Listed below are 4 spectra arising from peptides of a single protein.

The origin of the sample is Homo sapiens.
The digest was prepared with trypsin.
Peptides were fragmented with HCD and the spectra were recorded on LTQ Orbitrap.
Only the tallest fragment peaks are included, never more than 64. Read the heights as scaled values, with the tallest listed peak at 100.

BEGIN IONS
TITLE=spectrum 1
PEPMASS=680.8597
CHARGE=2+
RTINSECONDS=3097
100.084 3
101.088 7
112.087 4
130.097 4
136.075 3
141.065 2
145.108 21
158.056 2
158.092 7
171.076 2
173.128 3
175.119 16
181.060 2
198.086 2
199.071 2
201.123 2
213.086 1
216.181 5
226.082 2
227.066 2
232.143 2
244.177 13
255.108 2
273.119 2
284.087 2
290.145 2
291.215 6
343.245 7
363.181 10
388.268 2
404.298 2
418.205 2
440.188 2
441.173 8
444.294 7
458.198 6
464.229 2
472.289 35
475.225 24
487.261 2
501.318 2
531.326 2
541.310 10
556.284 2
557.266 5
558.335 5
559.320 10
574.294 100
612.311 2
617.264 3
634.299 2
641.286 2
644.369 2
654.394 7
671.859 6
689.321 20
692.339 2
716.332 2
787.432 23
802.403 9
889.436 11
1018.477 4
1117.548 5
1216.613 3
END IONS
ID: [+144.1021]-VVESLDVGQDR
Confidence: 0.99
Not ruled out: none found
Identified fragments: 112.087 R-NH3 immonium, 145.108 whole tag, 158.092 y1-NH3, 173.128 int(SL-CO), 175.119 y1, 201.123 int(SL), 216.181 a1, 244.177 b1, 273.119 y2-NH3, 290.145 y2, 343.245 b2, 418.205 y3, 444.294 a3, 458.198 y4-NH3, 472.289 b3, 475.225 y4, 531.326 a4, 541.310 b4-H2O, 556.284 y5-H2O, 557.266 y5-NH3, 559.320 b4, 574.294 y5, 654.394 b5-H2O, 671.859 precursor-H2O 2+, 689.321 y6, 787.432 b6, 802.403 y7, 889.436 y8, 1018.477 y9, 1117.548 y10

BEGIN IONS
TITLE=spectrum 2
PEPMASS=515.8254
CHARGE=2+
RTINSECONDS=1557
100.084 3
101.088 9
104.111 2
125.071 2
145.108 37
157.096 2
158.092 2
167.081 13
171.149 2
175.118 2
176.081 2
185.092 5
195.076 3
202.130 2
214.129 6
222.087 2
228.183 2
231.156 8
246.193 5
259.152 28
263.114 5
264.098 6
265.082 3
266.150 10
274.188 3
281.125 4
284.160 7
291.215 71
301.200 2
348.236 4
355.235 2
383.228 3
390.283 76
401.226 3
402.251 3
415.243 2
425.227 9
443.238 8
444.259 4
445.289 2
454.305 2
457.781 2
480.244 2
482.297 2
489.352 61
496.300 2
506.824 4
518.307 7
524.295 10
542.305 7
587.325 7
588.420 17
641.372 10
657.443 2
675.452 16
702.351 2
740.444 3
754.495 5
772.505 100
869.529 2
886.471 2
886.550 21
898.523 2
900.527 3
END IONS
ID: [+144.1021]-NPSVVVK[+144.1021]
Confidence: 0.99
Not ruled out: none found
Identified fragments: 145.108 whole tag, 157.096 int(PS-CO), 167.081 int(PS-H2O), 185.092 int(PS), 231.156 a1, 259.152 b1, 266.150 int(PSV-H2O), 274.188 y1-NH3, 284.160 int(PSV), 291.215 y1, 383.228 int(PSVV), 390.283 y2, 415.243 a3, 425.227 b3-H2O, 443.238 b3, 482.297 int(PSVVV), 489.352 y3, 506.824 precursor-H2O 2+, 524.295 b4-H2O, 542.305 b4, 588.420 y4, 641.372 b5, 657.443 y5-H2O, 675.452 y5, 740.444 b6, 754.495 y6-H2O, 772.505 y6

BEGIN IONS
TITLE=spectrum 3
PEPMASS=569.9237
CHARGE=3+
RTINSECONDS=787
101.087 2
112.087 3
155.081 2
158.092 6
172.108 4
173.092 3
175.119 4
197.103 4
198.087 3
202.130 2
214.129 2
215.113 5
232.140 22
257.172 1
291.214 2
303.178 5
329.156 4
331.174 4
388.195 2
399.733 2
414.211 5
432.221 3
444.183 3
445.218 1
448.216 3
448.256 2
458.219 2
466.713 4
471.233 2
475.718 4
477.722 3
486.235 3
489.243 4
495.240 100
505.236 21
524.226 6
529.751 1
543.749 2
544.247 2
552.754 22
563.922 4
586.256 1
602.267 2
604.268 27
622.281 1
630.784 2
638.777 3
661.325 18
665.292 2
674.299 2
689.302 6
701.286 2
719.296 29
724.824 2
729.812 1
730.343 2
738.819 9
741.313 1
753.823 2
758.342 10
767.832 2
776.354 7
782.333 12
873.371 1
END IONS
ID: [+144.1021]-GETGDDGRDGVGSEGR
Confidence: 0.99
Not ruled out: none found
Identified fragments: 112.087 R-NH3 immonium, 158.092 y1-NH3, 175.119 y1, 202.130 b1, 214.129 y2-H2O, 215.113 y2-NH3, 232.140 y2, 303.178 a2, 329.156 int(DGR), 331.174 b2, 414.211 b3-H2O, 432.221 b3, 444.183 int(DDGR), 448.216 y4, 458.219 y9-NH3 2+, 466.713 b8 2+, 471.233 b4-H2O, 486.235 y10-H2O 2+, 489.243 b4, 495.240 y10 2+, 505.236 y5, 524.226 b9 2+, 543.749 y11-H2O 2+, 544.247 y11-NH3 2+, 552.754 y11 2+, 563.922 precursor-H2O 3+, 586.256 b5-H2O, 602.267 b11 2+, 604.268 b5, 630.784 b12 2+, 638.777 y13 2+, 661.325 y7, 665.292 b13-H2O 2+, 674.299 b13 2+, 689.302 y14 2+, 701.286 b6-H2O, 719.296 b6, 729.812 b14-H2O 2+, 738.819 b14 2+, 753.823 y15 2+, 758.342 y8-H2O, 776.354 y8

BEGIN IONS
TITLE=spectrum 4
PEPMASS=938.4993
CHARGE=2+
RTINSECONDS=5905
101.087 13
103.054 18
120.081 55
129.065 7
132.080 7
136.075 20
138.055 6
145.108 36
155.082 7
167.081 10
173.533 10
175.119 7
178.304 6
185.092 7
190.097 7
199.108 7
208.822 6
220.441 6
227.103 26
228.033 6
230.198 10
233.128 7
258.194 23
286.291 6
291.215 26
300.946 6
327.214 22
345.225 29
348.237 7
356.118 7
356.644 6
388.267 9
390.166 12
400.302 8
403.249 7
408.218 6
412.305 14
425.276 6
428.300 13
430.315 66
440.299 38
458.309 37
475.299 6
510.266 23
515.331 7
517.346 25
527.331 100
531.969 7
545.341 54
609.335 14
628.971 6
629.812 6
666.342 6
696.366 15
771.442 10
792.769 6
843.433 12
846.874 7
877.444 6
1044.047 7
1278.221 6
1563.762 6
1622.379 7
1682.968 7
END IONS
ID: [+144.1021]-ISLSPEYVFSVSTFR
Confidence: 0.99
Not ruled out: none found
Identified fragments: 120.081 F immonium, 136.075 Y immonium, 145.108 whole tag, 167.081 int(SP-H2O), 175.119 y1, 185.092 int(SP), 199.108 int(PE-CO), 227.103 int(PE), 230.198 a1, 258.194 b1, 327.214 b2-H2O, 345.225 b2, 390.166 int(PEY), 430.315 a3, 440.299 b3-H2O, 458.309 b3, 510.266 y4, 517.346 a4, 527.331 b4-H2O, 545.341 b4, 609.335 y5, 696.366 y6, 771.442 b6, 843.433 y7

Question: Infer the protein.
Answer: Collagen alpha-3(VI) chain (COL6A3, P12111).